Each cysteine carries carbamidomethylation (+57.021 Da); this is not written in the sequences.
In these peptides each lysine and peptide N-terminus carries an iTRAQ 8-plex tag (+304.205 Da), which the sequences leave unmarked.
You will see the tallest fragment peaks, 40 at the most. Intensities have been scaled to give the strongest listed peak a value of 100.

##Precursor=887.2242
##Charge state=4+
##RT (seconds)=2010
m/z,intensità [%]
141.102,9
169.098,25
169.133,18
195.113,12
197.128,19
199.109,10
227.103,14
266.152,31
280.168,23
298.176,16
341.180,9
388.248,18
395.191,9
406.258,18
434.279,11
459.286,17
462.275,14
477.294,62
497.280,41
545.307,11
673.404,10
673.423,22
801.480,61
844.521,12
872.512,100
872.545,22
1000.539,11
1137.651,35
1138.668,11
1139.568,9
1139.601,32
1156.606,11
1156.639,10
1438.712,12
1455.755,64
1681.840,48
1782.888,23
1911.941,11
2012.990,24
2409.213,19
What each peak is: int(AP-CO) 141.102, int(AP) 169.098, int(PV-CO) 169.133, int(PP) 195.113, int(PV) 197.128, int(TP) 199.109, int(PE) 227.103, int(PVT) 298.176, int(PSGV) 341.180, int(PEPA) 395.191, b1 406.258, b2-H2O 459.286, b2 477.294, y5 497.280, b4 673.423, b5 801.480, a6 844.521, b6 872.512, b9 1137.651, y11-NH3 1139.601, y11 1156.606, y14-NH3 1438.712, y14 1455.755, y16 1681.840, y17 1782.888, y18 1911.941, y19 2012.990, y23 2409.213
Proposed sequence: TAPVQAPPAPVTVTETPEPAMPSGVYRPPGAR, probability 0.90
Formula: C151[13C]7H253N42[15N]O47S | Monoisotopic mass: 3544.8655 Da | Error: +0.6 ppm | From protein: Protein CDV3 (Cdv3, Q4VAA2) | Protein positions: 167-198 | Species: Mus musculus | Observed mass: 3544.868 Da | Order not shown by the fragments: P3-V4, P7-A9, P10-V13, P17-E18, P19-M21, P22-R27, P28-R32

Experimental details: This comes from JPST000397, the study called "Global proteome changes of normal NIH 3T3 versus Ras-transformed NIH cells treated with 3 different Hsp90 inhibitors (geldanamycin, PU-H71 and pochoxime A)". Sample: Mus musculus. Sample details: material: cultured fibroblast cells; time: 24 h treatment; medium: DMEM with 10% fetal bovine serum; mixed in run: normal NIH-3T3 and Ras-transformed NIH-3T3 cells treated with vehicle (DMSO), geldanamycin, PU-H71 or pochoxime A. The enzyme used for digestion was trypsin. Acquisition instrument: TripleTOF 5600.